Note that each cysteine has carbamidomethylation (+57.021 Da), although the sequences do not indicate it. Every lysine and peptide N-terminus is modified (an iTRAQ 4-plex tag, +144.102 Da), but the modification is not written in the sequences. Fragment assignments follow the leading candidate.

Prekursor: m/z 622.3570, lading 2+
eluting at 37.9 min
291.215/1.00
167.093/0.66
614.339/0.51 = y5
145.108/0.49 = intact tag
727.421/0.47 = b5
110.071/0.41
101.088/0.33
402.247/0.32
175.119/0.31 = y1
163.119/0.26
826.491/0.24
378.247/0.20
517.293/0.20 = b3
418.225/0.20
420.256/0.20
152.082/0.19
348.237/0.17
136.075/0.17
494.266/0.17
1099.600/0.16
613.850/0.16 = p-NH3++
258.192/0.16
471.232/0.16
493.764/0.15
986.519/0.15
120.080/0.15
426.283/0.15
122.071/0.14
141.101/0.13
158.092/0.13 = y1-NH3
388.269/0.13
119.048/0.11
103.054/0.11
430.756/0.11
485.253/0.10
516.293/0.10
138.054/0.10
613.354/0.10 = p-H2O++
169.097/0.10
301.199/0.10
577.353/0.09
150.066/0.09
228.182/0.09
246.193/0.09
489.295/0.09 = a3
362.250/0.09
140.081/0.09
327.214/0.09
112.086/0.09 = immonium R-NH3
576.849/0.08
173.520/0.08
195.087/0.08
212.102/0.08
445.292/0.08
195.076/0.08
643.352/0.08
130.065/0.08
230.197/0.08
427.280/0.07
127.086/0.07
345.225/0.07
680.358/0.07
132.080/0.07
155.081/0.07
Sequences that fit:
  CVLLPRDAR, probability 50%
Measured neutral mass: 1242.699 Da

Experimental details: The sample was sourced from Homo sapiens. Conditions of this sample: material: brain vessel tissue; groups in itraq mix: control and three intracranial aneurysm subgroups (pooled). Proteolysis was carried out with trypsin. Precursors were fragmented using HCD; instrument: LTQ Orbitrap.